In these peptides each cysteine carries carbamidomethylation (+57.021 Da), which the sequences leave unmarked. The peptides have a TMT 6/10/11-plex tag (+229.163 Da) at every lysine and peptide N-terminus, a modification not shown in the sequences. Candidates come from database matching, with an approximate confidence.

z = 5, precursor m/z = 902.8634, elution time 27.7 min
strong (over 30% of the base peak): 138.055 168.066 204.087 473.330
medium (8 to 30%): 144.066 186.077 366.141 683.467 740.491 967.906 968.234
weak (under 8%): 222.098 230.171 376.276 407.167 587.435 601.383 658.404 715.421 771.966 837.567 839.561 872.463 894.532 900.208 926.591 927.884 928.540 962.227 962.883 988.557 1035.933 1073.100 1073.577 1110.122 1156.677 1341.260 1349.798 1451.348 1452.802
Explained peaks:
376.276  y1
473.330  y2
683.467  y4
740.491  y5
839.561  y6
926.591  y7
1156.677  y9
587.435  b1
837.567  b3
601.383  b6^2
658.404  b7^2
715.421  b8^2
771.966  b9^2
138.055  HexNAc fragment oxonium
144.066  HexNAc fragment oxonium
168.066  HexNAc-2H2O oxonium
186.077  HexNAc-H2O oxonium
204.087  HexNAc oxonium
366.141  HexHexNAc oxonium
900.208  Y0^3
967.906  Y1^3
1349.798  Y0^2
1451.348  Y1^2
230.171  intact tag
968.234  Y1^3+i
Likeliest peptide: KLHINHNNLTESVGPLPK carrying about 1810 Da of N-glycan of unsettled composition, taking the precursor as the M+2 isotope peak
Estimated probability: 90%

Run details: Sample species: Homo sapiens. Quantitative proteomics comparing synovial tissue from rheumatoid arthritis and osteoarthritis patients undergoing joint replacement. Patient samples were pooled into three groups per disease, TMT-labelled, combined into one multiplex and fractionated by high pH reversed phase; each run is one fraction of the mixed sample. Experimental condition: run type: fraction series; material: synovial tissue; mixed groups: rheumatoid arthritis pools and osteoarthritis pools; extract: high pH reversed-phase peptide fraction. The proteins had been digested by trypsin. Instrument: Q Exactive, HCD.